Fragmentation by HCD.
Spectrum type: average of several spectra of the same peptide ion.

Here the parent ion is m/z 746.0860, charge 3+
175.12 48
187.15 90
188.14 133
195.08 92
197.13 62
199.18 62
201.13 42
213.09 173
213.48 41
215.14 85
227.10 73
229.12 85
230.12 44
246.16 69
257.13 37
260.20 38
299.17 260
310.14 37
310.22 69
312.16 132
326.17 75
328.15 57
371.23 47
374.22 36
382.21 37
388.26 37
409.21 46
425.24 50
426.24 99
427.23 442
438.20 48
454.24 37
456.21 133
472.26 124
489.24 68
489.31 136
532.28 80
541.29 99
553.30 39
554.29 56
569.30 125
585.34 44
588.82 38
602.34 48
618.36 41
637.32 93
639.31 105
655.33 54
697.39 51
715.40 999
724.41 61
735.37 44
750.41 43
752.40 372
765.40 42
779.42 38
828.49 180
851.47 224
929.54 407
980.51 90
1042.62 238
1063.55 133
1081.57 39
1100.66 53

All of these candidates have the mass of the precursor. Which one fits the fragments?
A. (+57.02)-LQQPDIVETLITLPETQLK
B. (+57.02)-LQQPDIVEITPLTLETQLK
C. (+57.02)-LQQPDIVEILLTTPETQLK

A, namely (+57.02)-LQQPDIVETLITLPETQLK. The b and y ions that match come to 15 for A, 11 for B and 11 for C.

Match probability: 99%
Peak annotations:
187.15 → int. TL-CO
197.13 → int. TL-H2O
201.13 → int. DI-CO
213.09 → int. PD
215.14 → int. TL
227.10 → int. PE
229.12 → int. DI
230.12 → int. TQ
257.13 → int. QQ
260.20 → y2+
299.17 → b2+
310.14 → int. PET-H2O
326.17 → int. PDI
328.15 → int. PET
371.23 → y3-NH3+
388.26 → y3+
425.24 → int. PDIV
427.23 → b3+
454.24 → int. QPDI
456.21 → int. PETQ
489.31 → y4+
554.29 → int. PDIVE
569.30 → int. PETQL
618.36 → y5+
639.31 → b5+
655.33 → int. PDIVET
697.39 → y6-H2O+
715.40 → y6+
724.41 → a6+
735.37 → b6-NH3+
752.40 → b6+
828.49 → y7+
851.47 → b7+
929.54 → y8+
980.51 → b8+
1042.62 → y9+
1063.55 → b9-H2O+
1081.57 → b9+